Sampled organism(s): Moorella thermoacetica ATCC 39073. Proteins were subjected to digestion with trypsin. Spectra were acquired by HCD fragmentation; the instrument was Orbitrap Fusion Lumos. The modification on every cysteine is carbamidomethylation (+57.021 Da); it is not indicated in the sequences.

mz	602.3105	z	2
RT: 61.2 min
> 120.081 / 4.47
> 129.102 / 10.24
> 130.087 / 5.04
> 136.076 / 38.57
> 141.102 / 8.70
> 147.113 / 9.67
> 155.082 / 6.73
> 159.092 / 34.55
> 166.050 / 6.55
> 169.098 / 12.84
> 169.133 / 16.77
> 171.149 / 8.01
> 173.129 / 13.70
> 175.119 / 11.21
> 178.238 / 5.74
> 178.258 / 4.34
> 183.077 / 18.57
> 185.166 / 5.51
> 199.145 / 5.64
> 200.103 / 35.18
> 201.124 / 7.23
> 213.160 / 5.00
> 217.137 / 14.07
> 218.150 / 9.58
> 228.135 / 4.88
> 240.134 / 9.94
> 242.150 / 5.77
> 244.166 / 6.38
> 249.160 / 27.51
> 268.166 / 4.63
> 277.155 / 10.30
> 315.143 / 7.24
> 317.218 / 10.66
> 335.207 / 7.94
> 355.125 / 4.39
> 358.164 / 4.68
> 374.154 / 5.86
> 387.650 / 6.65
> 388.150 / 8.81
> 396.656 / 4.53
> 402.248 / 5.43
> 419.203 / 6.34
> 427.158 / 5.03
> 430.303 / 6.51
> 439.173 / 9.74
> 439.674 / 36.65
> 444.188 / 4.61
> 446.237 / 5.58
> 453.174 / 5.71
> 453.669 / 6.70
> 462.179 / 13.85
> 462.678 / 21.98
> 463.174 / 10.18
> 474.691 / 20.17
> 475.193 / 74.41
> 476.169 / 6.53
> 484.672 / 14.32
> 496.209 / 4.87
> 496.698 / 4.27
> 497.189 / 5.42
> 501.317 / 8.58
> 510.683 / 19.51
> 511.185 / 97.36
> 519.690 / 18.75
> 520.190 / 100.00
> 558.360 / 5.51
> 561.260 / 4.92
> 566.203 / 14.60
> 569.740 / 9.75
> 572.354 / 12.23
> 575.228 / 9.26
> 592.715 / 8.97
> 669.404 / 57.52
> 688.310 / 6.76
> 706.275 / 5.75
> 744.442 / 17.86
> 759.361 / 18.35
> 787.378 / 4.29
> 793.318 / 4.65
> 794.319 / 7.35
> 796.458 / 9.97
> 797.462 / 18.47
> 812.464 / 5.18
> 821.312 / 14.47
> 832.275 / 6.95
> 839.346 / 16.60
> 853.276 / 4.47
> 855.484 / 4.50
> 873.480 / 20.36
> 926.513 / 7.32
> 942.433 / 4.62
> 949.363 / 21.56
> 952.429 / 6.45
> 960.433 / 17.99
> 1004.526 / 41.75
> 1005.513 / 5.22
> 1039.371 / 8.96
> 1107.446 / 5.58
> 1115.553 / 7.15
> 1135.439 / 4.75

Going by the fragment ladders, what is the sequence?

The precursor ion (m/z 602.3105, charge 2+) has a neutral mass of 1202.606 Da.

Starting from water plus a proton (19.018), the y series reads from the C-terminus:
y1 147.113: +128.095 = K
y2 218.150: +71.037 = A
y3 317.218: +99.068 = V
y4 430.303: +113.085 = L/I
y5 558.360: +128.057 = Q
y6 744.442: +186.082 = W
y7 873.480: +129.038 = E
y8 1004.526: +131.046 = M
Step from the final y ion to the whole peptide (MH+): 199.09 = a gap that may be A + Q (this step gives no order)

Putting the steps together: [199.09 Da]MEWQLVAK. This is not a full sequence. L = Leu or Ile.

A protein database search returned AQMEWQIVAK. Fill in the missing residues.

The gap of 199.09 is AQ, calculated 199.096.
Peptide mass: 1202.612 Da (calculated).

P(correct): 99%
Assignments:
m/z 129.10: y1-H2O
m/z 130.09: y1-NH3
m/z 147.11: y1
m/z 159.09: imm. W
m/z 183.08: b2-NH3
m/z 200.10: b2
m/z 201.12: y2-NH3
m/z 218.15: y2
m/z 317.22: y3
m/z 430.30: y4
m/z 558.36: y5
m/z 744.44: y6
m/z 873.48: y7
m/z 1004.53: y8
m/z 1115.55: y9-NH3